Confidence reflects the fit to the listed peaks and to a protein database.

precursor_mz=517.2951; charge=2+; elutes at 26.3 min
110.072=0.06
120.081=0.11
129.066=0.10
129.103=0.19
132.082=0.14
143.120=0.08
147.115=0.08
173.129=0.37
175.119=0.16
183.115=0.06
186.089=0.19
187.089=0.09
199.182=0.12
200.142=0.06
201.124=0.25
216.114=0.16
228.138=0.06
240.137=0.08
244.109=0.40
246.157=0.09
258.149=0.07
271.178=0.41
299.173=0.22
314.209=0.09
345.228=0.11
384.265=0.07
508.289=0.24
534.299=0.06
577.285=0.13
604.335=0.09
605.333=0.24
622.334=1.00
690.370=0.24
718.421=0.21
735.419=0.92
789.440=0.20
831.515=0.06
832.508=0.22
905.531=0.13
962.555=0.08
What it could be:
1) AGGLINYVAR (high, 99%)
Formula: C46H76N14O13; Share of listed intensity explained: 49%; Bonds covered: 9 of 9; Termini: one end was not made by the enzyme
Marked peaks:
175.119 → y1
246.157 → y2
345.228 → y3
508.289 → y4
622.334 → y5
735.419 → y6
905.531 → y8
962.555 → y9
129.066 → b2
186.089 → b3
299.173 → b4
271.178 → a4
200.142 → int. IN-CO
228.138 → int. IN

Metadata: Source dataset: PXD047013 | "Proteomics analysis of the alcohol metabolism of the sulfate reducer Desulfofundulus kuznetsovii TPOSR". Sample source (organism): Desulfofundulus sp. TPOSR. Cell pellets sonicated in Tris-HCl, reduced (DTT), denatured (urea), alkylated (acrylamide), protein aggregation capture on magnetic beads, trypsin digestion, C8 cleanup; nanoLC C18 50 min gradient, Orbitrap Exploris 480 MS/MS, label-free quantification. Sample conditions: strain: TPOSR (DSM 110707); genome: GCF_011393055.1; material: cells; treatment: lactate (20 mM) as electron donor; time: mid-exponential phase. Enzymatic digestion was performed using trypsin. Data were collected with HCD fragmentation on Orbitrap Exploris 480.